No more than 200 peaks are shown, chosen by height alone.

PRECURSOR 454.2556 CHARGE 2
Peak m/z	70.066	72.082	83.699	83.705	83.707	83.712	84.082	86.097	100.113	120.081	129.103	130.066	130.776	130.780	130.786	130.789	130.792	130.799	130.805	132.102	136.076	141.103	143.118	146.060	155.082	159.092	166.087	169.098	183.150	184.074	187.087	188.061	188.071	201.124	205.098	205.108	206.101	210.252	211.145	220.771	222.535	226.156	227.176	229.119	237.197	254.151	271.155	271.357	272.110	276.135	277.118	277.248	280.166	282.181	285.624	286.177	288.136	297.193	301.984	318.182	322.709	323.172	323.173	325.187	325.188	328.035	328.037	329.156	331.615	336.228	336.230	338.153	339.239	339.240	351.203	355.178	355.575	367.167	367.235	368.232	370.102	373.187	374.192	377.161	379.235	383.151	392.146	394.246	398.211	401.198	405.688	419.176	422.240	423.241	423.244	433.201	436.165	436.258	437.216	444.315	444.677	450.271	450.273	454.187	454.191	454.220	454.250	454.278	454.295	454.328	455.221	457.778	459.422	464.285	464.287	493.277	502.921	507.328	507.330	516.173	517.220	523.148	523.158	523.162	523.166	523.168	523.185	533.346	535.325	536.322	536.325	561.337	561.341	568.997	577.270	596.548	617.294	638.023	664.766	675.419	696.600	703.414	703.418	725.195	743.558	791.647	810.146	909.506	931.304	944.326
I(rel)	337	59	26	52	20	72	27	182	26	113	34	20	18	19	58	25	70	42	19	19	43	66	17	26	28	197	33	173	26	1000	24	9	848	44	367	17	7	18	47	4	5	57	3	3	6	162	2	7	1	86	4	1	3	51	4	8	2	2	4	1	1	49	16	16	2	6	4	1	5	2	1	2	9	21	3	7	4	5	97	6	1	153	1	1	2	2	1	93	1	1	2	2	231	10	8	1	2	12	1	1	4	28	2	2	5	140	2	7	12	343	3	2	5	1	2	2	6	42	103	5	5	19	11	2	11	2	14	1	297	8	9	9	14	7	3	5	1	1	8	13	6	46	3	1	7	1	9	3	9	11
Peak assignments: y1 at 205.098; y2 at 276.135; y3 at 373.187; b2 at 211.145; b3 at 282.181; b4 at 379.235; b5 at 436.258; b6 at 535.325; b8 at 703.414; y1-H2O at 187.087; y3-H2O at 355.178; a2 at 183.150; a6 at 507.330; a8 at 675.419; PGV internal at 254.151; PAPG internal at 323.172; APGV internal at 325.188; PGVP internal at 351.203; PAPGV internal at 422.240; immonium P at 70.066; immonium V at 72.082; immonium L/I at 86.097; immonium W at 159.092; y1 iso1 at 206.101; y3 iso1 at 374.192; PAPGV internal iso1 at 423.241; PAPGV internal iso1 at 423.244; b6 iso1 at 536.325
Proposed peptides:
#1 LPAPGVPAW (secure)
Elemental formula: C45H66N10O10
Error: +0.3 ppm
Bond coverage: 7 of 8
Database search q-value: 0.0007

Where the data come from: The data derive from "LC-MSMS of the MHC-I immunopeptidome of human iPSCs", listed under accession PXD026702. The sample under study is from Homo sapiens. Cell pellets lysed in detergent buffer, MHC-I complexes immunoprecipitated with W6/32 beads, acid-eluted, peptides desalted on C18 stage tips; nanoLC C18 (56 or 106 min gradient) on Q Exactive HF, positive mode, top-20 DDA. Protease treatment was omitted before the peptides were measured. Instrument | Q Exactive HF.